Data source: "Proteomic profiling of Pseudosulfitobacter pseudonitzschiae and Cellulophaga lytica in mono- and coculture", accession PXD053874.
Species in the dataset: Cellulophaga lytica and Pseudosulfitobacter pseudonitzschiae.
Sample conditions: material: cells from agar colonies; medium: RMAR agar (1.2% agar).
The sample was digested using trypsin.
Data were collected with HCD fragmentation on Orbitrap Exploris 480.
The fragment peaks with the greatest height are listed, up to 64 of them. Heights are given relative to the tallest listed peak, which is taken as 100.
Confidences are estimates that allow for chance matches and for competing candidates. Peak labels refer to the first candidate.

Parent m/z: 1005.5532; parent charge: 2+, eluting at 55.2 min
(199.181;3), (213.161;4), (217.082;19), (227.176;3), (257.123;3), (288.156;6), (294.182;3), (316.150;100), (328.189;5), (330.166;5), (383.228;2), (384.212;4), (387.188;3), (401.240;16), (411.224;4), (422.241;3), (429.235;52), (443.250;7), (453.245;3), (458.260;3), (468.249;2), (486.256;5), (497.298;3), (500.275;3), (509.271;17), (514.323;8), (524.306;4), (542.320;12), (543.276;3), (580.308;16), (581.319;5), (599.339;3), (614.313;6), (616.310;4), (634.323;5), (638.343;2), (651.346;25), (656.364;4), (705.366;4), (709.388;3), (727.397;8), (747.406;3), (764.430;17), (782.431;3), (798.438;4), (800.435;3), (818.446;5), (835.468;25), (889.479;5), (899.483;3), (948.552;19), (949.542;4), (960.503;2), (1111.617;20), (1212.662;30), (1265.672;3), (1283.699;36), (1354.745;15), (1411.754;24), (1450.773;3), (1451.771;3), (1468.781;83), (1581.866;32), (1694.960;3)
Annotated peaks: 199.181 [internal IL-CO]; 213.161 [internal VI]; 217.082 [b2]; 227.176 [internal IL]; 257.123 [internal GGAA]; 288.156 [a3]; 294.182 [y2]; 316.150 [b3]; 328.189 [internal DVI]; 401.240 [a4]; 411.224 [b4-H2O]; 422.241 [y3]; 429.235 [b4]; 509.271 [y4]; 514.323 [a5]; 524.306 [b5-H2O]; 542.320 [b5]; 580.308 [y5]; 599.339 [b6]; 634.323 [y6-NH3]; 651.346 [y6]; 656.364 [b7]; 709.388 [b8-H2O]; 727.397 [b8]; 747.406 [y7-NH3]; 764.430 [y7]; 782.431 [y16-H2O^2]; 798.438 [b9]; 818.446 [y8-NH3]; 835.468 [y8]; 899.483 [b10]; 948.552 [y9]; 1111.617 [y10]; 1212.662 [y11]; 1283.699 [y12]; 1354.745 [y13]; 1411.754 [y14]; 1450.773 [y15-H2O]; 1451.771 [y15-H2O M+1]; 1468.781 [y15]; 1581.866 [y16]; 1694.960 [y17]
Leading candidate: TDVILGGAATYIALAASQFK (very strong, 99%)
Molecular formula: C92H148N22O28 | Theoretical neutral mass: 2009.0833 Da | Share of listed intensity explained: 89% | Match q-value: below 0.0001 | Protein match: PfkB domain protein (Celly_1249, F0RGP8) | Species: Cellulophaga lytica | Residues the ladder does not order: T1-D2, F19-K20